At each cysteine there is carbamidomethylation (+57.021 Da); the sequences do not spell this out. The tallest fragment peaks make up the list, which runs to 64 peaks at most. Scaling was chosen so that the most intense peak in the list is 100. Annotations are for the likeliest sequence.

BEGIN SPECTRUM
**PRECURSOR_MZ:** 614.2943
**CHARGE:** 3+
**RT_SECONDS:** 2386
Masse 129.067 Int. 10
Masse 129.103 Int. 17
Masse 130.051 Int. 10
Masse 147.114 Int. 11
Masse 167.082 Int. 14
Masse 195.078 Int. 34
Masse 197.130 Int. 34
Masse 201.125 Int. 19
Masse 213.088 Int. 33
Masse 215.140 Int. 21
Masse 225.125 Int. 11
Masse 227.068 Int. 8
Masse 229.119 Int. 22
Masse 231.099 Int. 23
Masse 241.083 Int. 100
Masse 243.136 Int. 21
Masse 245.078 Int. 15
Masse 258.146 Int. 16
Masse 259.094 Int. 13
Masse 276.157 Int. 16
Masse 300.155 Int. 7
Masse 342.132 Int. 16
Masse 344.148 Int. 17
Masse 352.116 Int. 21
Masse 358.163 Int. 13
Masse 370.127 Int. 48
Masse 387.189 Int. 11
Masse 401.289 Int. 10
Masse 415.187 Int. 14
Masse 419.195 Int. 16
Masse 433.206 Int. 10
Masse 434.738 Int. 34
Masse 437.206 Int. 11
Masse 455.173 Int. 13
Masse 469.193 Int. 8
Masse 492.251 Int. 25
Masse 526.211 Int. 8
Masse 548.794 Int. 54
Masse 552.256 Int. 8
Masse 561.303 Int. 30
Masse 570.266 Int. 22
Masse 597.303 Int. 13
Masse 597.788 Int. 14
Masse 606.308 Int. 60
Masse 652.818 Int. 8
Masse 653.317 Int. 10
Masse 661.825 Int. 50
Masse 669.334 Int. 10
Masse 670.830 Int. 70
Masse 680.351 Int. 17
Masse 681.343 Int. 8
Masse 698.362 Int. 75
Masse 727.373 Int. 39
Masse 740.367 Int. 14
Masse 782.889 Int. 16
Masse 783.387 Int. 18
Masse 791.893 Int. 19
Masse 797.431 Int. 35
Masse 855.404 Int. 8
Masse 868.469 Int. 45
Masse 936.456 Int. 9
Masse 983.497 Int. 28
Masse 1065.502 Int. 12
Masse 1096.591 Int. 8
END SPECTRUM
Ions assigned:
129.103	y1-H2O
147.114	y1
201.125	int DL-CO
215.140	int EL-CO
225.125	int EL-H2O
227.068	int ED-H2O
229.119	int DL
231.099	a2
241.083	b2-H2O
243.136	int EL
245.078	int ED
258.146	y2-H2O
259.094	b2
276.157	y2
300.155	int LDA
344.148	int DLD
358.163	int LED
370.127	b3-H2O
387.189	y3-H2O
415.187	int DLDA
434.738	y7++
492.251	y8++
548.794	y9++
552.256	int HREE
561.303	y4
597.303	y10-H2O++
606.308	y10++
661.825	y11-H2O++
670.830	y11++
680.351	y5-H2O
681.343	y5-NH3
698.362	y5
727.373	y12++
782.889	y13-H2O++
783.387	y13-NH3++
791.893	y13++
797.431	y6
868.469	y7
983.497	y8
1096.591	y9
First choice: Q[+0.9840]EELEDLDAVHREEK [confident, 99%]
PTMs: deamidation on Q1
Molecular formula: C76H121N21O32
Theoretical neutral mass: 1839.8487 Da
Explained intensity: 75%
Bond coverage: 12 of 14

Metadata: This one is from Homo sapiens. For digestion, trypsin was used. The experiment used HCD for fragmentation.